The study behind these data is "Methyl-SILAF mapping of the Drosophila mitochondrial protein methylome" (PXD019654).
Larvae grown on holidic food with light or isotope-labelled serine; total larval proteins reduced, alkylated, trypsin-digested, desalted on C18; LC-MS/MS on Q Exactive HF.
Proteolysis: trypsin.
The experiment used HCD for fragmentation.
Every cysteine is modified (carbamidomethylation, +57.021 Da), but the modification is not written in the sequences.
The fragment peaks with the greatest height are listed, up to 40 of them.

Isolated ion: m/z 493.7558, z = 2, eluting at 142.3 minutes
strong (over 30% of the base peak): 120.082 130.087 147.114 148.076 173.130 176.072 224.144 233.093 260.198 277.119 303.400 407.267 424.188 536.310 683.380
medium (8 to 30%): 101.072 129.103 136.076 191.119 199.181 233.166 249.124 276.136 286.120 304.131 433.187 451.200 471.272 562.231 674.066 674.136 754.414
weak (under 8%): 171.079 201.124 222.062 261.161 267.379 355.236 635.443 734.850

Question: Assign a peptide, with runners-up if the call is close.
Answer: [+27.9949]-FGAFEFLK (85%)

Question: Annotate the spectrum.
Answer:
- 147.114: y1
- 260.198: y2
- 407.267: y3
- 536.310: y4
- 683.380: y5
- 754.414: y6
- 176.072: b1
- 233.093: b2
- 304.131: b3
- 451.200: b4
- 129.103: y1-H2O
- 130.087: y1-NH3
- 286.120: b3-H2O
- 433.187: b4-H2O
- 562.231: b5-H2O
- 148.076: a1
- 276.136: a3
- 233.166: FL-CO internal
- 249.124: FE-CO internal
- 261.161: FL internal
- 277.119: FE internal
- 424.188: FEF internal
- 120.082: F immonium

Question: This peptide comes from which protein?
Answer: Citrate transport protein (sea, Q7KSQ0), residues 110 to 117.

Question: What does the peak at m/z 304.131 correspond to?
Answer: For m/z 304.131, the assignment is b3: the first 3 residues (FGA), charge 1+.

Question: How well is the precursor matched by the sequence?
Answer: Theoretical m/z = 493.7527, thus error = +6.2 ppm.

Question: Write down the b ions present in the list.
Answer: b1, b2, b3 and b4.